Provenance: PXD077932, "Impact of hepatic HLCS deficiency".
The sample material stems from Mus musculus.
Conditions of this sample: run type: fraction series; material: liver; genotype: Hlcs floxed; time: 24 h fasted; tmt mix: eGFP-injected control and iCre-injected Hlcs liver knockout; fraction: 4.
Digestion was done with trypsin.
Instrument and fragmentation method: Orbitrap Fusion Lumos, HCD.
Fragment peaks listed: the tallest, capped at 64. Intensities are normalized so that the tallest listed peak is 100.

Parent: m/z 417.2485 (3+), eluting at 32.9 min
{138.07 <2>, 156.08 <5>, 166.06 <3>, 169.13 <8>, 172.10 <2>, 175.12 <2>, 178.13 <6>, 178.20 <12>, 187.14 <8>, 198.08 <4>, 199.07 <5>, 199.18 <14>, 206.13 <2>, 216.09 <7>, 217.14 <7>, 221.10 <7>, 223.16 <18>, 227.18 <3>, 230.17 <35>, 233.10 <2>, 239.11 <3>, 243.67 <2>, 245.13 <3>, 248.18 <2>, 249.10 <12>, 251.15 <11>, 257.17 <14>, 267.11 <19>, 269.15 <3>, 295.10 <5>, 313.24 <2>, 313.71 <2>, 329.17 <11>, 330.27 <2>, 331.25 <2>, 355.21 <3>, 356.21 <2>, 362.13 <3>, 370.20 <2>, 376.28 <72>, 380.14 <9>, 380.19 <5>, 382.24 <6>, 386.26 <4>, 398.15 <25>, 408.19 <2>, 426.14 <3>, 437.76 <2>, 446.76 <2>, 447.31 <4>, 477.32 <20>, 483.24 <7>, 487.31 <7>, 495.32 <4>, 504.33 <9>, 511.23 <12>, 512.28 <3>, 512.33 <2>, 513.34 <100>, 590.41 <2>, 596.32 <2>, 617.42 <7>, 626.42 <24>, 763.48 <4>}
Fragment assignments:
376.28: y1 +K[TMT6plex]
513.34: y2 +H
257.17: y2^2
626.42: y3 +I
313.71: y3^2
763.48: y4 +H
382.24: y4^2
446.76: y5^2 +E
512.28: y6^2 +M
227.18: b2 +IL
495.32: y2-H2O
437.76: y5-H2O^2
199.18: a2
217.14: internal LM-CO
223.16: internal HI-CO
239.11: internal EH-CO
245.13: internal LM
249.10: internal EH-H2O
251.15: internal HI
267.11: internal EH
380.14: internal MEH-H2O
380.19: internal EHI
398.15: internal MEH
511.23: internal LMEH
230.17: whole tag
Match: ILMEHIHK[TMT6plex]
Estimated probability: 99%
Modifications: a TMT 6/10/11-plex tag on K8; Cleavages seen: 6 of 7; Source protein: Large ribosomal subunit protein eL19 (Rpl19, P84099); Taxon: Mus musculus; Residues whose order the peaks leave open: none